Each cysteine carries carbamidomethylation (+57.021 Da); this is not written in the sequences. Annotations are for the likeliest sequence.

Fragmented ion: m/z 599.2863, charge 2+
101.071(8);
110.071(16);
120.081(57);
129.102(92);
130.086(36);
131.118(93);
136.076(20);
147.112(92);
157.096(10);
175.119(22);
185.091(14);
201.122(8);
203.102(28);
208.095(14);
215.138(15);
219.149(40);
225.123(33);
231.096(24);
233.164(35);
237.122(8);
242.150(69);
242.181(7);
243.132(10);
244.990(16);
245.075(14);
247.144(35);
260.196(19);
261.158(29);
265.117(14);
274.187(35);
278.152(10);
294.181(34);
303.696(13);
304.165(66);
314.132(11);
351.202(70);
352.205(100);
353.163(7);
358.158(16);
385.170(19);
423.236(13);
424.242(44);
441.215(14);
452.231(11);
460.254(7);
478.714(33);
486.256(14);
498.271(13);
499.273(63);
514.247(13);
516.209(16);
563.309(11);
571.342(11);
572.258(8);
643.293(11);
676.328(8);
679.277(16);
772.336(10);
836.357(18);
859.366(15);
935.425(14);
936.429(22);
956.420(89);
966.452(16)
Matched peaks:
101.07 → imm. Q
129.10 → y1-H2O+
130.09 → y1-NH3+
136.08 → imm. Y
147.11 → y1+
225.12 → b2-NH3+
242.15 → b2+
278.15 → y2+
314.13 → int(PSE)
385.17 → int(PSEA)
441.22 → y3+
478.71 → y8++
516.21 → int(PSEAM)
572.26 → y4+
643.29 → y5+
679.28 → int(PSEAMY)
772.34 → y6+
859.37 → y7+
956.42 → y8+
Sequence: LQPSEAMYMK (99%)
Mods: none; Mass error: +0.9 ppm; Share of listed intensity explained: 34%; Order taken from the database: L1-Q2

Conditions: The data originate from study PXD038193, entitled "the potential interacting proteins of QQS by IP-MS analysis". The analysed material came from Arabidopsis thaliana. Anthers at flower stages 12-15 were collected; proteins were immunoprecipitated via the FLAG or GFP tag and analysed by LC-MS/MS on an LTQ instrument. Conditions of this sample: material: anthers; time: flower stage 12-15; genotype: QQS overexpression (35S:QQS-Flag); extract: anti-FLAG immunoprecipitation. The proteins had been digested by trypsin. Mass spectrometer: LTQ. Fragmentation method: HCD.